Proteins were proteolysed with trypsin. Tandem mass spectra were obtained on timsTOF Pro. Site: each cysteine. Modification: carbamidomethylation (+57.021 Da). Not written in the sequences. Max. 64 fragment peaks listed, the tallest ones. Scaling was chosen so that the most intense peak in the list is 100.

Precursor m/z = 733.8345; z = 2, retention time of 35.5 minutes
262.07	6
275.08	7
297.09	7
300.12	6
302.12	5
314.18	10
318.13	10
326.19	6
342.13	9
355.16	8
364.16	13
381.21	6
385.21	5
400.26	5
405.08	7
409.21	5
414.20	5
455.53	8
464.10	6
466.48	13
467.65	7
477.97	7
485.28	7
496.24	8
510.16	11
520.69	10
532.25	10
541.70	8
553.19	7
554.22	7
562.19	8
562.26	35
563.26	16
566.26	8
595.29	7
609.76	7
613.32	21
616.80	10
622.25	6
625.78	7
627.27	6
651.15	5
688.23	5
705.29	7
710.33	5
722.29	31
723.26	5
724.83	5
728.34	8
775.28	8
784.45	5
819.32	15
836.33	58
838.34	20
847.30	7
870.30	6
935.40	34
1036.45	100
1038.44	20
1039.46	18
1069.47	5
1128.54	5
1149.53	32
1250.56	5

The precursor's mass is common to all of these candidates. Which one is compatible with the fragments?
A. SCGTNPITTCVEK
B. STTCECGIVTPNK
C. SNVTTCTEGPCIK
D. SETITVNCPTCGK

D.

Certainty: 99%
Peak assignments:
1036.45 → y9
836.33 → y7
562.26 → y5
935.40 → y8
1149.53 → y10
722.29 → y6
613.32 → b6-H2O
819.32 → y7-NH3
364.16 → y3
532.25 → b5
318.13 → b3
566.26 → y10-H2O(2+)
728.34 → b7-NH3
625.78 → y11(2+)
275.08 → int. NC
300.12 → b3-H2O
724.83 → precursor-H2O(2+)